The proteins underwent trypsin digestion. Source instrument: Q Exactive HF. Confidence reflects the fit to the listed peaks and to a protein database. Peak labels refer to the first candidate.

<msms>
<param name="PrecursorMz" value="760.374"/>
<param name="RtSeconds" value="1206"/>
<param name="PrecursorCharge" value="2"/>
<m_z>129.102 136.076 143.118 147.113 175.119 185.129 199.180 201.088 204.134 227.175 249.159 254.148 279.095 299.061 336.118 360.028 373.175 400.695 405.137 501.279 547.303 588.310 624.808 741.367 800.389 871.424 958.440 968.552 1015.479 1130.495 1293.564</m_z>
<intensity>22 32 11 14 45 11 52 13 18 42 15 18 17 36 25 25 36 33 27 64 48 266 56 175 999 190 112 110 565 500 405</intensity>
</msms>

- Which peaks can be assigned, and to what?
  136.076 → imm. Y
175.119 → y1
199.180 → a2
227.175 → b2
279.095 → internal YD
336.118 → internal YDG
400.695 → y8++
501.279 → y5
588.310 → y6
800.389 → y8
871.424 → y9
958.440 → y10
1015.479 → y11
1130.495 → y12
1293.564 → y13

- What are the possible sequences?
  {"LLYDGSAPDSPASAR": 0.99}

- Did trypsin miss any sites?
  There are none.

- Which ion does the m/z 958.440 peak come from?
  The identity of the m/z 958.440 peak is y10: the last 10 residues (SAPDSPASAR), charge 1+.